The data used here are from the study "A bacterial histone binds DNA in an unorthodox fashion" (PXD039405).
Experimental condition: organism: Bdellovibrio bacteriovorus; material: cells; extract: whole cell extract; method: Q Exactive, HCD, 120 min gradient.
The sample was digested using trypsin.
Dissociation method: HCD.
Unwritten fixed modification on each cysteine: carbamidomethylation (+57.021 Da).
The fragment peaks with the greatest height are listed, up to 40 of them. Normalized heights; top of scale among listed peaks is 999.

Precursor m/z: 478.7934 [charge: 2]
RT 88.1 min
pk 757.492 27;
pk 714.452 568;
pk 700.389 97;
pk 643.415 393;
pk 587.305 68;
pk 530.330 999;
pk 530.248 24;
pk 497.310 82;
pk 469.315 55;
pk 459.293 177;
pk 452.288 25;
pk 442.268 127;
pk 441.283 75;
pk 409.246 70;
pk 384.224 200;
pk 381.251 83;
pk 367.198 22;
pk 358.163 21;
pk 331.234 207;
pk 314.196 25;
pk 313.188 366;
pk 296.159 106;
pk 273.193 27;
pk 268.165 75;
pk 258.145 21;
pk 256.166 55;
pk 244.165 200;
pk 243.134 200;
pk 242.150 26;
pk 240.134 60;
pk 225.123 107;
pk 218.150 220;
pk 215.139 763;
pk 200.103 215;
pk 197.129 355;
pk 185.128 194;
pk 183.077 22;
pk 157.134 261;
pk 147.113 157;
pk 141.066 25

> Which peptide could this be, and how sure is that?
ELALAQIAK, probability 99%

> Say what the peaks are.
147.11: y1
157.13: int LA-28
185.13: int LA
200.10: int AQ
215.14: a2
218.15: y2
225.12: b2-18
242.15: int QI
243.13: b2
256.17: int ALA
296.16: b3-18
313.19: int LAQ
331.23: y3
384.22: int ALAQ
409.25: b4-18
441.28: y4-18
442.27: y4-17
459.29: y4
530.33: y5
643.42: y6
714.45: y7

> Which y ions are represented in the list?
y1, y2, y3, y4, y5, y6 and y7.